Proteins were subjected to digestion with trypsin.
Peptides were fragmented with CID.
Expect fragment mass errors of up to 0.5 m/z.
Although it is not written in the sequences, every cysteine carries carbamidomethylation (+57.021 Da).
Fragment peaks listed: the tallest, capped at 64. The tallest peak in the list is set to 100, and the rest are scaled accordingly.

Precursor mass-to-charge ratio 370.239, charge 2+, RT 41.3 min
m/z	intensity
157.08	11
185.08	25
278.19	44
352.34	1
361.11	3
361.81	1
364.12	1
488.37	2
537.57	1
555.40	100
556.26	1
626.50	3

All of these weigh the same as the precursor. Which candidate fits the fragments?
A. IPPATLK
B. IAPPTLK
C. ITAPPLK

Final answer: B, IAPPTLK.

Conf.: secure
Explained peaks: 555.40 [y5] | 278.19 [y5²⁺] | 626.50 [y6] | 185.08 [b2] | 157.08 [a2] | 556.26 [y5 M+1]